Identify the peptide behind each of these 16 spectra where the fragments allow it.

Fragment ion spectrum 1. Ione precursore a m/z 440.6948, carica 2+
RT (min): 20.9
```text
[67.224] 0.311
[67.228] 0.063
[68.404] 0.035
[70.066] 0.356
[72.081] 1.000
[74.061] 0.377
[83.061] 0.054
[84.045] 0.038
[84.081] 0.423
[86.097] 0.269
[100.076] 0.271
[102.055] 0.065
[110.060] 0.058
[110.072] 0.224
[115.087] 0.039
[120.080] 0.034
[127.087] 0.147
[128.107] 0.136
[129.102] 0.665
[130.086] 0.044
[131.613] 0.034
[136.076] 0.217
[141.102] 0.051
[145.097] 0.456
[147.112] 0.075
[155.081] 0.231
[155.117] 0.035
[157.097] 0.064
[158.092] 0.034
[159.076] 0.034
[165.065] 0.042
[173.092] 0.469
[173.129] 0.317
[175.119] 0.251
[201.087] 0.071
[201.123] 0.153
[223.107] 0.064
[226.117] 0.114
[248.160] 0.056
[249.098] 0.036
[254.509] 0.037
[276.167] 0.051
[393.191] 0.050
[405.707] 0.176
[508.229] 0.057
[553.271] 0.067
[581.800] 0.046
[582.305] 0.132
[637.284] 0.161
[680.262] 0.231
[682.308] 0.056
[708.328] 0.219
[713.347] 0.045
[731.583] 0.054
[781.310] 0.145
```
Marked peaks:
m/z 175.119: y(1)
m/z 393.191: y(3)
m/z 680.262: y(6)
m/z 781.310: y(7)
m/z 201.123: b(2)
m/z 158.092: y(1)-NH3
m/z 173.129: a(2)
m/z 72.081: imm V
m/z 74.061: imm T
Peptide: VTGDDSMR 98%

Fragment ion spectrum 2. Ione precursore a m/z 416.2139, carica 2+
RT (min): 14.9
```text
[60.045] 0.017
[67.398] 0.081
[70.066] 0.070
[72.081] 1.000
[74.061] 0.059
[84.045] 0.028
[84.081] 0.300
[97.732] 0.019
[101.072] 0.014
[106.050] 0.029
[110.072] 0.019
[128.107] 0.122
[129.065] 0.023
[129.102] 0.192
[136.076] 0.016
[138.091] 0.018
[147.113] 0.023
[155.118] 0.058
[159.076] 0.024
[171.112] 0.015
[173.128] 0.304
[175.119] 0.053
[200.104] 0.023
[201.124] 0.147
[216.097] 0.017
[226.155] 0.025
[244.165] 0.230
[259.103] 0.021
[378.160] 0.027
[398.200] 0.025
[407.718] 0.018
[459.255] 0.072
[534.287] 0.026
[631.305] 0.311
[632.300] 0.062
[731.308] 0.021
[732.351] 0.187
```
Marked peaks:
m/z 147.113: y(1)
m/z 244.165: y(2)
m/z 459.255: y(4)
m/z 631.305: y(6)
m/z 732.351: y(7)
m/z 201.124: b(2)
m/z 129.102: y(1)-H2O
m/z 226.155: y(2)-H2O
m/z 173.128: a(2)
m/z 159.076: int(TG)
m/z 216.097: int(SQ)
m/z 60.045: imm S
m/z 70.066: imm P
m/z 72.081: imm V
m/z 74.061: imm T
m/z 84.045: imm Q-NH3
m/z 84.081: imm K-NH3
m/z 101.072: imm Q
Peptide: VTGDSQPK 99%

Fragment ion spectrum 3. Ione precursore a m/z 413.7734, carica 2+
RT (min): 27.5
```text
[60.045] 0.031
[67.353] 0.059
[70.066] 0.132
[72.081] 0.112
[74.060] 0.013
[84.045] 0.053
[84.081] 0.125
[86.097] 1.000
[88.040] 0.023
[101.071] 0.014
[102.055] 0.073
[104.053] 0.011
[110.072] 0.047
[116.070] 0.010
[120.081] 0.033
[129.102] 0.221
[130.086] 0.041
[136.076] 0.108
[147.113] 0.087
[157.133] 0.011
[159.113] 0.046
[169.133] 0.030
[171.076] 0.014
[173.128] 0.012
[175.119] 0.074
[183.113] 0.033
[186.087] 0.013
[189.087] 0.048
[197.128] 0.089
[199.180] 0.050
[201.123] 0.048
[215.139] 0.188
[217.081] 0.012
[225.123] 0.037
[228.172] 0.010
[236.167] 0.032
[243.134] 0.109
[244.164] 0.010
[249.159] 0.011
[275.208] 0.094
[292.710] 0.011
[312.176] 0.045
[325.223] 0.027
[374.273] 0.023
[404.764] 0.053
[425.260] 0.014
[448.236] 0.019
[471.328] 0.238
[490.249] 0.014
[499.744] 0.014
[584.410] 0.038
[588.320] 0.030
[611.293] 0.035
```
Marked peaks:
m/z 147.113: y(1)
m/z 275.208: y(2)
m/z 374.273: y(3)
m/z 471.328: y(4)
m/z 236.167: y(4)^2+
m/z 584.410: y(5)
m/z 292.710: y(5)^2+
m/z 243.134: b(2)
m/z 129.102: y(1)-H2O
m/z 130.086: y(1)-NH3
m/z 225.123: b(2)-H2O
m/z 102.055: a(1)
m/z 215.139: a(2)
m/z 404.764: prec-H2O^2+
m/z 169.133: int(PV-CO)
m/z 197.128: int(PV)
m/z 228.172: int(VK)
m/z 325.223: int(PVK)
m/z 70.066: imm P
m/z 72.081: imm V
m/z 84.045: imm E-H2O
m/z 84.081: imm K-NH3
m/z 86.097: imm L/I
Peptide: ELLPVKK 95%

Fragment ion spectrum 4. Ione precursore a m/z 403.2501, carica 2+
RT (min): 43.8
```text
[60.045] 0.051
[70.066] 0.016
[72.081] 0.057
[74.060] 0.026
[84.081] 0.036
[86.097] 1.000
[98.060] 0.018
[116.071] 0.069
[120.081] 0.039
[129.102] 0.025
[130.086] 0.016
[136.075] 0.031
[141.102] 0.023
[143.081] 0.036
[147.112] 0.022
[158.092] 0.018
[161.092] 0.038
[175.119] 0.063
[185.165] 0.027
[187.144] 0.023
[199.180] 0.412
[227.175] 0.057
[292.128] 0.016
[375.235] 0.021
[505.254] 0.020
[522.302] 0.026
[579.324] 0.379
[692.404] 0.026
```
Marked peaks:
m/z 175.119: y(1)
m/z 375.235: y(3)
m/z 522.302: y(4)
m/z 579.324: y(5)
m/z 692.404: y(6)
m/z 227.175: b(2)
m/z 158.092: y(1)-NH3
m/z 199.180: a(2)
m/z 292.128: int(GFS)
m/z 60.045: imm S
m/z 86.097: imm L/I
m/z 120.081: imm F
Peptide: LIGFSIR 99%

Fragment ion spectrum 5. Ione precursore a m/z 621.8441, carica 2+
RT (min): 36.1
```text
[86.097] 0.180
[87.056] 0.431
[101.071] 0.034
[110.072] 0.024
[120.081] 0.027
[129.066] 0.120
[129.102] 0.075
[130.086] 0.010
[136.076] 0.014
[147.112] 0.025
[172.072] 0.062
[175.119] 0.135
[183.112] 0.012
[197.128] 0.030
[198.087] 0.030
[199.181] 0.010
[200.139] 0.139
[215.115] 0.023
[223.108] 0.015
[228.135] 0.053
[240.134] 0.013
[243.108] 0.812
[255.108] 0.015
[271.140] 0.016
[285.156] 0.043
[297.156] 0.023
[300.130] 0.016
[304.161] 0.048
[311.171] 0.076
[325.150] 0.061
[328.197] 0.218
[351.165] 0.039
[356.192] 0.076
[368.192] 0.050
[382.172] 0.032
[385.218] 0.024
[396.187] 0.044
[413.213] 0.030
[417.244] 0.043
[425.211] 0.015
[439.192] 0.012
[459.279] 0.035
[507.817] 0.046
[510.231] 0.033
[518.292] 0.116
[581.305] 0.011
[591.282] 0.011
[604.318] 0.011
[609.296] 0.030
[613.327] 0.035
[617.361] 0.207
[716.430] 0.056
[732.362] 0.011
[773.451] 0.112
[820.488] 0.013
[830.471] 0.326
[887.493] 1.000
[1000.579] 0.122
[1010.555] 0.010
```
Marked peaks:
m/z 175.119: y(1)
m/z 304.161: y(2)
m/z 417.244: y(3)
m/z 518.292: y(4)
m/z 617.361: y(5)
m/z 716.430: y(6)
m/z 773.451: y(7)
m/z 830.471: y(8)
m/z 887.493: y(9)
m/z 1000.579: y(10)
m/z 129.066: b(2)
m/z 243.108: b(3)
m/z 356.192: b(4)
m/z 413.213: b(5)
m/z 396.187: b(5)-NH3
m/z 510.231: b(7)-NH3
m/z 609.296: b(8)-NH3
m/z 101.071: a(2)
m/z 215.115: a(3)
m/z 328.197: a(4)
m/z 385.218: a(5)
m/z 613.327: prec-NH3^2+
m/z 172.072: int(GN)
m/z 200.139: int(NL-CO)
m/z 228.135: int(NL)
m/z 271.140: int(GGGV)
m/z 285.156: int(GNL)
m/z 86.097: imm L/I
m/z 87.056: imm N
Peptide: AGNLGGGVVTIER 99%

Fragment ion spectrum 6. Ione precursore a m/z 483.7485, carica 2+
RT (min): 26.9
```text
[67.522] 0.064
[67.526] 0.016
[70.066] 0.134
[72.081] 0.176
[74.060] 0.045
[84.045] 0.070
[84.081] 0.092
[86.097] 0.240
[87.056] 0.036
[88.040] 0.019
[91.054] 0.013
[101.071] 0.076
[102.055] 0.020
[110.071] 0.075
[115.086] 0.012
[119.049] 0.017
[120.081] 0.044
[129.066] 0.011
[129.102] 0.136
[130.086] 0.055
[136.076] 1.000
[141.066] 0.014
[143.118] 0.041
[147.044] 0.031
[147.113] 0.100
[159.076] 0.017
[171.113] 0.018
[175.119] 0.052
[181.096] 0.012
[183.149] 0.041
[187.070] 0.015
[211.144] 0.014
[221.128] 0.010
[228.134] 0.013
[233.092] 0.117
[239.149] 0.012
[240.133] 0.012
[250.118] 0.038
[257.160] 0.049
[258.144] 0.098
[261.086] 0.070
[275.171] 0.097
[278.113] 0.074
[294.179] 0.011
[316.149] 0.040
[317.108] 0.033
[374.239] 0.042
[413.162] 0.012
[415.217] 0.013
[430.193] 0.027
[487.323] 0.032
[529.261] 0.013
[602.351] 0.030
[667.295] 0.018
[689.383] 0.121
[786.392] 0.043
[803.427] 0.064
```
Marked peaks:
m/z 147.113: y(1)
m/z 275.171: y(2)
m/z 374.239: y(3)
m/z 487.323: y(4)
m/z 602.351: y(5)
m/z 689.383: y(6)
m/z 803.427: y(7)
m/z 278.113: b(2)
m/z 129.102: y(1)-H2O
m/z 130.086: y(1)-NH3
m/z 257.160: y(2)-H2O
m/z 258.144: y(2)-NH3
m/z 786.392: y(7)-NH3
m/z 261.086: b(2)-NH3
m/z 250.118: a(2)
m/z 228.134: int(VQ)
m/z 316.149: int(SDL)
m/z 317.108: int(NSD)
m/z 415.217: int(SDLV)
m/z 430.193: int(NSDL)
m/z 72.081: imm V
m/z 84.045: imm Q-NH3
m/z 84.081: imm K-NH3
m/z 86.097: imm L/I
m/z 87.056: imm N
m/z 88.040: imm D
m/z 101.071: imm Q
m/z 136.076: imm Y
Peptide: YNSDLVQK 99%

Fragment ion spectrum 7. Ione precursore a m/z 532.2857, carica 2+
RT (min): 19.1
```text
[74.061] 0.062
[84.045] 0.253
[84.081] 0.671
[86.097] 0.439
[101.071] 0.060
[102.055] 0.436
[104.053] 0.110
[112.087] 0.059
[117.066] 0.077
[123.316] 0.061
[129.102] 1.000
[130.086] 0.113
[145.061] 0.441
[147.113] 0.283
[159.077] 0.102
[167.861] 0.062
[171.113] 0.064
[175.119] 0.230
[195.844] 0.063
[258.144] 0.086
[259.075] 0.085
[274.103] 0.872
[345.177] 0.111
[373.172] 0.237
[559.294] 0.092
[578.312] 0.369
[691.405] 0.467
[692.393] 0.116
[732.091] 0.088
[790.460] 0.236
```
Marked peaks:
m/z 147.113: y(1)
m/z 578.312: y(5)
m/z 691.405: y(6)
m/z 790.460: y(7)
m/z 145.061: b(2)
m/z 274.103: b(3)
m/z 373.172: b(4)
m/z 129.102: y(1)-H2O
m/z 130.086: y(1)-NH3
m/z 258.144: y(2)-H2O
m/z 117.066: a(2)
m/z 345.177: a(4)
m/z 84.045: imm E-H2O
m/z 84.081: imm K-NH3
m/z 86.097: imm L/I
m/z 102.055: imm E
Peptide: SGEVISSKEK 99%

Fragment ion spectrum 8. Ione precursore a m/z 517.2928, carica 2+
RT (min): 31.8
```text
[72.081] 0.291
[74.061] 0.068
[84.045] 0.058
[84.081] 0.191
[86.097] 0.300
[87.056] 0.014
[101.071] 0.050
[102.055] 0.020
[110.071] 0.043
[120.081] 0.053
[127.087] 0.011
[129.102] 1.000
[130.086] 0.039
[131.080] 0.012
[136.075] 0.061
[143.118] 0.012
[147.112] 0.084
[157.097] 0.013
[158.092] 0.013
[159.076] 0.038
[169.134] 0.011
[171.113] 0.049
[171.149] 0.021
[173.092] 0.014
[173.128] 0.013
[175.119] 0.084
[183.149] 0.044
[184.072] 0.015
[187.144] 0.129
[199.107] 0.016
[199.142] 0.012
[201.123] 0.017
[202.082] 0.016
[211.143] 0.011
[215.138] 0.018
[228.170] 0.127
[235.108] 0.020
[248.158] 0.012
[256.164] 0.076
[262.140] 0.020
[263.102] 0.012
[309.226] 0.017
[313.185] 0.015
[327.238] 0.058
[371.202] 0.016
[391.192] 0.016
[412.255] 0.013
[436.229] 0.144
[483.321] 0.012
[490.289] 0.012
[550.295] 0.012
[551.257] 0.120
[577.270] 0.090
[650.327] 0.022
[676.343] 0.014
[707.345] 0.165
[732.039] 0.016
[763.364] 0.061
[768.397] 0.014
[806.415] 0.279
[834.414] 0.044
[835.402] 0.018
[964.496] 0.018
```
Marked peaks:
m/z 175.119: y(1)
m/z 806.415: y(7)
m/z 228.170: b(2)
m/z 158.092: y(1)-NH3
m/z 211.143: b(2)-NH3
m/z 72.081: imm V
m/z 84.081: imm K-NH3
m/z 86.097: imm L/I
m/z 87.056: imm N
m/z 136.075: imm Y
Peptide: KVIPGSYNR 75%

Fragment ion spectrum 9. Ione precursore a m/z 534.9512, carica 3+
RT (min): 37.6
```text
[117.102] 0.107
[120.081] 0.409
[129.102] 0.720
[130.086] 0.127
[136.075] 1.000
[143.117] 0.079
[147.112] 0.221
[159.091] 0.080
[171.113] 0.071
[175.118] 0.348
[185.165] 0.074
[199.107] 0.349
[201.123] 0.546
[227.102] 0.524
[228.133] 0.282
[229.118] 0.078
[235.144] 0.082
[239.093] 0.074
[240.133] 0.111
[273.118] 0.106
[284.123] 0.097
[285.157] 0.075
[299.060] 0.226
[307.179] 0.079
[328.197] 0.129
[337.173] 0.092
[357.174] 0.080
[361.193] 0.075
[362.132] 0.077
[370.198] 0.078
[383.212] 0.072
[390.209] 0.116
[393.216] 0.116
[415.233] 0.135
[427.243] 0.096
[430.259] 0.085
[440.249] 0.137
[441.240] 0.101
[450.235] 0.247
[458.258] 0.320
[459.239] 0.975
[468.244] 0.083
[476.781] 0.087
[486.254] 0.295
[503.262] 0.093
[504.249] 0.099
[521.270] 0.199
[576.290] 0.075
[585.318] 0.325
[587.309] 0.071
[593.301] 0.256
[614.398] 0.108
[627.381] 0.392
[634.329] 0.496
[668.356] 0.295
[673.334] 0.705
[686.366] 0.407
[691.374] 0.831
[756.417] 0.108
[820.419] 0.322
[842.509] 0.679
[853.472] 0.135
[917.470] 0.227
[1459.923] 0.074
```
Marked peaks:
m/z 147.112: y(1)
m/z 393.216: y(3)
m/z 521.270: y(4)
m/z 691.374: y(6)
m/z 820.419: y(7)
m/z 917.470: y(8)
m/z 459.239: y(8)^2+
m/z 229.118: b(2)
m/z 486.254: b(4)
m/z 585.318: b(5)
m/z 686.366: b(6)
m/z 129.102: y(1)-H2O
m/z 130.086: y(1)-NH3
m/z 503.262: y(4)-H2O
m/z 504.249: y(4)-NH3
m/z 627.381: y(6)-CH4SO
m/z 756.417: y(7)-CH4SO
m/z 853.472: y(8)-CH4SO
m/z 427.243: y(8)-CH4SO^2+
m/z 450.235: y(8)-H2O^2+
m/z 468.244: b(4)-H2O
m/z 668.356: b(6)-H2O
m/z 383.212: b(7)-H2O^2+
m/z 201.123: a(2)
m/z 458.258: a(4)
m/z 284.123: int(PEG)
Peptide: DLKEVTPEGLQM[Oxidation]VK 99%

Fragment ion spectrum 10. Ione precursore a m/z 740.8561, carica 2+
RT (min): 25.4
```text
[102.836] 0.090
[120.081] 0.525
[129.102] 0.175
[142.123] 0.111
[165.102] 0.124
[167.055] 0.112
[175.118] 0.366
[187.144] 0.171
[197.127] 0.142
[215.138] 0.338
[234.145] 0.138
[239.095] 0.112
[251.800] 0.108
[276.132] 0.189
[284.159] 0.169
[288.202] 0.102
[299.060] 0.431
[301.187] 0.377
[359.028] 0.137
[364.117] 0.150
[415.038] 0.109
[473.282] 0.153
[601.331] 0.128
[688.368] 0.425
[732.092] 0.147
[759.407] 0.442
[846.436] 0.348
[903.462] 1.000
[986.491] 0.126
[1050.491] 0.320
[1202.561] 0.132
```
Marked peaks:
m/z 175.118: y(1)
m/z 288.202: y(2)
m/z 473.282: y(4)
m/z 601.331: y(5)
m/z 688.368: y(6)
m/z 759.407: y(7)
m/z 846.436: y(8)
m/z 903.462: y(9)
m/z 1050.491: y(10)
m/z 215.138: b(2)
m/z 986.491: y(10)-CH4SO
m/z 197.127: b(2)-H2O
m/z 284.159: b(3)-H2O
m/z 187.144: a(2)
m/z 364.117: int(SEM[Oxidation])
Peptide: ITSEM[Oxidation]GSASQANIR 99%

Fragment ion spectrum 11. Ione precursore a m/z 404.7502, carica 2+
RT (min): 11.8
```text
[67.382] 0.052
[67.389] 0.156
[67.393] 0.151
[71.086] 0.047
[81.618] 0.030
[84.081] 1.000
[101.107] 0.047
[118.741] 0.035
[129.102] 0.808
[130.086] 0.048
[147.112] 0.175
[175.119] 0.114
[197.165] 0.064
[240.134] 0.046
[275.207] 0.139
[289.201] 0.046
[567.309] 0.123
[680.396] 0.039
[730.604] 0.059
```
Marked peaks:
m/z 147.112: y(1)
m/z 567.309: y(5)
m/z 680.396: y(6)
m/z 129.102: y(1)-H2O
m/z 130.086: y(1)-NH3
m/z 101.107: a(1)
m/z 84.081: imm K-NH3
Peptide: KLVSFSK 90%

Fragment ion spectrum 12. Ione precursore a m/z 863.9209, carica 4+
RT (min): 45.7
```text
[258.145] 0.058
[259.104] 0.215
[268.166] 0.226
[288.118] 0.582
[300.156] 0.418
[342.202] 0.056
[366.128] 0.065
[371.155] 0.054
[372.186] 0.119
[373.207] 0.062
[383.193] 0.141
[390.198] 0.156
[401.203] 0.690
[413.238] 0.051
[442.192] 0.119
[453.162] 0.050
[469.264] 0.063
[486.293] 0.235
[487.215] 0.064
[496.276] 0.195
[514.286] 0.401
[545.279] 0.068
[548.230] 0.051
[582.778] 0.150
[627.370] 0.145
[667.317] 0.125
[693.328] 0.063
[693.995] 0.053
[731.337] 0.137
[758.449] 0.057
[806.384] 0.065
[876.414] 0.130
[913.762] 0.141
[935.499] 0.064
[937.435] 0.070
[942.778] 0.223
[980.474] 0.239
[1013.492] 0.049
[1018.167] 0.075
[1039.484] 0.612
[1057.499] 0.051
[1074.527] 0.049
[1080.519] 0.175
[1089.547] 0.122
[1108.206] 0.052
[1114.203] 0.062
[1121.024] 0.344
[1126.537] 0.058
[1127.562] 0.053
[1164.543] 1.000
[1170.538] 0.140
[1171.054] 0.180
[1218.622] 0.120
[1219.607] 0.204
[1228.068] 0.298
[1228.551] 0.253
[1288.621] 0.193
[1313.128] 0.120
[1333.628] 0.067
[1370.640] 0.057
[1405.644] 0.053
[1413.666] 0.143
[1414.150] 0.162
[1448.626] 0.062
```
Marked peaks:
m/z 390.198: y(3)
m/z 758.449: y(6)
m/z 1089.547: y(9)
m/z 545.279: y(9)^2+
m/z 1333.628: y(11)
m/z 667.317: y(11)^2+
m/z 1448.626: y(12)
m/z 1039.484: y(17)^2+
m/z 693.328: y(17)^3+
m/z 1121.024: y(18)^2+
m/z 1170.538: y(19)^2+
m/z 1228.068: y(20)^2+
m/z 1313.128: y(22)^2+
m/z 913.762: y(23)^3+
m/z 1413.666: y(24)^2+
m/z 942.778: y(24)^3+
m/z 980.474: y(25)^3+
m/z 1018.167: y(26)^3+
m/z 401.203: b(4)
m/z 514.286: b(5)
m/z 627.370: b(6)
m/z 258.145: y(2)-H2O
m/z 372.186: y(3)-H2O
m/z 268.166: b(3)-H2O
m/z 383.193: b(4)-H2O
m/z 496.276: b(5)-H2O
m/z 373.207: a(4)
m/z 486.293: a(5)
m/z 259.104: int(SNG)
m/z 288.118: int(TAD)
m/z 300.156: int(ADL)
m/z 342.202: int(DLL)
m/z 413.238: int(ADLL)
Peptide: ITADLLSNGIDVYPQKEFDEDSEDRLVNEK 90%

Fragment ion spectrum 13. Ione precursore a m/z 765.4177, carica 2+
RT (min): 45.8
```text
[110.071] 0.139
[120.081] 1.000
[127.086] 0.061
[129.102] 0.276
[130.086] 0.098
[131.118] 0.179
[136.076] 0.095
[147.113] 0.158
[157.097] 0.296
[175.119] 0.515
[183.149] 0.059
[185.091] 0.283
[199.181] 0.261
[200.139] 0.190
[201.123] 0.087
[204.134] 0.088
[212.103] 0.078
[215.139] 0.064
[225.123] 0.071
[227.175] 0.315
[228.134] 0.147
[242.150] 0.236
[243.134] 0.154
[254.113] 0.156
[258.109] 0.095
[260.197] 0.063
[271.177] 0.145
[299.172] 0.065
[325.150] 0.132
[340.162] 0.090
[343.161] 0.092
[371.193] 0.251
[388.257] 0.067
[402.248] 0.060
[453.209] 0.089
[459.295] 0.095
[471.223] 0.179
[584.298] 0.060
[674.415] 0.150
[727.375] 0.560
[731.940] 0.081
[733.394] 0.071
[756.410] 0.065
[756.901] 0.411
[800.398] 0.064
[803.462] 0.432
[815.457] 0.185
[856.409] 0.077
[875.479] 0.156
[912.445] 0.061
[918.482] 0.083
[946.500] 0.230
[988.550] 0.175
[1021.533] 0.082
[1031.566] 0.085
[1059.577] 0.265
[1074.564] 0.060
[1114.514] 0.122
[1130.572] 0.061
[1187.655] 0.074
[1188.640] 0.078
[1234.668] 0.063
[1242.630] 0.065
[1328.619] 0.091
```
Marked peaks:
m/z 175.119: y(1)
m/z 674.415: y(6)
m/z 803.462: y(7)
m/z 918.482: y(8)
m/z 1031.566: y(9)
m/z 228.134: b(2)
m/z 727.375: b(6)
m/z 856.409: b(7)
m/z 1242.630: b(11)
m/z 271.177: y(2)-NH3
m/z 200.139: a(2)
m/z 756.410: prec-H2O^2+
m/z 756.901: prec-NH3^2+
Peptide: NLRDIDEVSSLLR 95%

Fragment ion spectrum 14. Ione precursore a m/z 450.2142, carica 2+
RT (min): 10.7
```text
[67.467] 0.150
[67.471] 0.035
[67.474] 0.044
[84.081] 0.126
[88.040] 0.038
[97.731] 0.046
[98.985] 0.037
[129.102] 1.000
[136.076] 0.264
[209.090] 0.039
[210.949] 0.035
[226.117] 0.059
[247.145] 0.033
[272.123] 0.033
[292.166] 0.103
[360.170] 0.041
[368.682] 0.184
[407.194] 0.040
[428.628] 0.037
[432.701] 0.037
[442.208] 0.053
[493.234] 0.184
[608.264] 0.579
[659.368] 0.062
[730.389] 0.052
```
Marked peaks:
m/z 493.234: y(5)
m/z 608.264: y(6)
m/z 368.682: y(7)^2+
m/z 292.166: b(2)
m/z 407.194: b(3)
m/z 360.170: y(7)-NH3^2+
m/z 84.081: imm K-NH3
m/z 88.040: imm D
m/z 136.076: imm Y
Peptide: YKDSSSGR 90%

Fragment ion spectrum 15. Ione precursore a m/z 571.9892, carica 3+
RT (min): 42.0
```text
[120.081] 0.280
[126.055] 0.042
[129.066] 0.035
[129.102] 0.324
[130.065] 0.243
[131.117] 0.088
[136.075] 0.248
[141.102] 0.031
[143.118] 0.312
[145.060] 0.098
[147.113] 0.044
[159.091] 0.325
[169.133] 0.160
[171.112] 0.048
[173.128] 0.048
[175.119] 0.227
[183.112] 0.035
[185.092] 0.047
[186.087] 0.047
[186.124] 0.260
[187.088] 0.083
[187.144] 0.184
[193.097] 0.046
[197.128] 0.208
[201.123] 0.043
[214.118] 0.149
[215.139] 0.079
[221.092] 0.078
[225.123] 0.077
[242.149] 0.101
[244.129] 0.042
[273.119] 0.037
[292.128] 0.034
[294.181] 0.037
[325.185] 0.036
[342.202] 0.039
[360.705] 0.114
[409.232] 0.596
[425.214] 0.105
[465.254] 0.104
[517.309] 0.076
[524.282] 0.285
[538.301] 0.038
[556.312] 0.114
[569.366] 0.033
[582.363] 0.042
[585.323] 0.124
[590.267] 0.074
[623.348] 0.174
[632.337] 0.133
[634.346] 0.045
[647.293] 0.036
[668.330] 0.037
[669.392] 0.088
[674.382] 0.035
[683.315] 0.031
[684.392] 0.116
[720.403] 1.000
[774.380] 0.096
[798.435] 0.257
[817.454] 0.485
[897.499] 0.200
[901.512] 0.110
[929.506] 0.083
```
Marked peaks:
m/z 175.119: y(1)
m/z 425.214: y(3)
m/z 524.282: y(4)
m/z 623.348: y(5)
m/z 720.403: y(6)
m/z 360.705: y(6)^2+
m/z 817.454: y(7)
m/z 409.232: y(7)^2+
m/z 214.118: b(2)
m/z 556.312: b(5)
m/z 669.392: b(6)
m/z 798.435: b(7)
m/z 897.499: b(8)
m/z 538.301: b(5)-H2O
m/z 186.124: a(2)
m/z 169.133: int(VP-CO)
m/z 197.128: int(VP)
m/z 244.129: int(DK)
m/z 294.181: int(VPP)
m/z 342.202: int(VLE)
m/z 136.075: imm Y
Peptide: NVDKVLEVPPVVYSR 99%

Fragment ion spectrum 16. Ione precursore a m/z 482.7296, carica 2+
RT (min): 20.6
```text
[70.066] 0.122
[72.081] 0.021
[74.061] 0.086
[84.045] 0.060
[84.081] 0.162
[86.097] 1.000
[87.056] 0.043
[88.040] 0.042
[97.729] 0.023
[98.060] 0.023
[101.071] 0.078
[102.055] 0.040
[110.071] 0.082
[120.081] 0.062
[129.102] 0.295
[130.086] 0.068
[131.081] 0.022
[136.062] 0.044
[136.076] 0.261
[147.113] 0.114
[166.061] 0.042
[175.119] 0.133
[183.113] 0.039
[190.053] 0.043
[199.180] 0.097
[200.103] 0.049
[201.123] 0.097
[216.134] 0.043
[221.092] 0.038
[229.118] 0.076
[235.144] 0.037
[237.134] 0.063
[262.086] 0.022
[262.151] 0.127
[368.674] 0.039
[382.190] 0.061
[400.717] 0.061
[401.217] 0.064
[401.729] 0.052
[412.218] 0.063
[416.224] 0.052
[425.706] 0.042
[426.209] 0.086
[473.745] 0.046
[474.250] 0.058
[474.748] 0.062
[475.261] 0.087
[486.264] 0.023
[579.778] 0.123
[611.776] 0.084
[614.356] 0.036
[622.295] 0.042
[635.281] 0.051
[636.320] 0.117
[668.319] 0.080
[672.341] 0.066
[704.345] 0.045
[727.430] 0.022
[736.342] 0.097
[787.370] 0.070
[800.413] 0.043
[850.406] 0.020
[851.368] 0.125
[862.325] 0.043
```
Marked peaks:
m/z 175.119: y(1)
m/z 262.151: y(2)
m/z 475.261: y(4)
m/z 622.295: y(5)
m/z 736.342: y(6)
m/z 368.674: y(6)^2+
m/z 851.368: y(7)
m/z 229.118: b(2)
m/z 672.341: y(6)-CH4SO
m/z 787.370: y(7)-CH4SO
m/z 201.123: a(2)
m/z 72.081: imm V
m/z 86.097: imm L/I
m/z 87.056: imm N
m/z 88.040: imm D
Peptide: LDNM[Oxidation]NVSR 99%

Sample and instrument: The sample comes from Homo sapiens. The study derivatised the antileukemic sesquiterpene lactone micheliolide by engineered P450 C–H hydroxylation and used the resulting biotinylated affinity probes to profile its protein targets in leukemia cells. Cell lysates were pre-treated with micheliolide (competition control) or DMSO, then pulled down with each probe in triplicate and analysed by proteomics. The peptides come from proteins digested with trypsin. Run on Q Exactive Plus, fragmented with HCD.